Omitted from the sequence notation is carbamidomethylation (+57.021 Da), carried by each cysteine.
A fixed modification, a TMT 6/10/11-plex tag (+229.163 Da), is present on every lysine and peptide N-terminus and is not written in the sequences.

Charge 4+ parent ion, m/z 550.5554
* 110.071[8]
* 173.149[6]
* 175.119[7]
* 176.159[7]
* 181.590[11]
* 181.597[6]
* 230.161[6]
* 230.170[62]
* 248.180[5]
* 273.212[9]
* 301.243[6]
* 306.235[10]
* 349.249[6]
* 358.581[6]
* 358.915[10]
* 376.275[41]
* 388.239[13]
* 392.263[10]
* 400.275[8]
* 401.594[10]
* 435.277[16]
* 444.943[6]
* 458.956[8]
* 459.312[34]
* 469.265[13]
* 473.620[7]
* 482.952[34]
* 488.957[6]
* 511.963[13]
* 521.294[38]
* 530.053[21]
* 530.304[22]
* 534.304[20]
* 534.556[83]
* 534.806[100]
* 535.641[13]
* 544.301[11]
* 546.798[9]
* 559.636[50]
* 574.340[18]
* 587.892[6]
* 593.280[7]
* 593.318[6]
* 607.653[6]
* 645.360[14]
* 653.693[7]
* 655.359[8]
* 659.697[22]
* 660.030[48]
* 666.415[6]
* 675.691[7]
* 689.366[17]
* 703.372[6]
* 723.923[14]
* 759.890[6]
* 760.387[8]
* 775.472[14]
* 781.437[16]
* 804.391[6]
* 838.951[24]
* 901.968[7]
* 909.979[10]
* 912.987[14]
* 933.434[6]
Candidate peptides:
  KKEEEDDDM[Oxidation]K (prob. 98%)
Elemental formula: C82[13C]16H163N17[15N]4O32S
Share of listed intensity explained: 54%
Bonds covered: 7 of 9
Organism: Sus scrofa
Observed mass: 2198.192 Da
Stretches of unproven order: K1-E3
Fragment annotation:
intact tag	230.170
b3+++	358.581
y1	376.275
b4+++	401.594
y2-CH4SO	459.312
b6+++	482.952
b7+++	521.294
precursor-CH4SO++++	534.556
precursor-CH4SO++++ M+1	534.806
b8+++	559.636
y3-CH4SO	574.340
b5++	666.415
y4-CH4SO	689.366
b6++	723.923
b7++	781.437
y5-CH4SO	804.391
b8++	838.951
y6-CH4SO	933.434

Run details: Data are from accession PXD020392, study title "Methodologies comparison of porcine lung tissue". Material from Sus scrofa domesticus was analysed. Sample conditions: material: lung tissue; tmt mix: control and hydrogen sulfide inhalation lung samples; fraction: fraction 4. Proteins were digested with trypsin. Mass spectrometer: Orbitrap Fusion Lumos. Fragmentation method: HCD.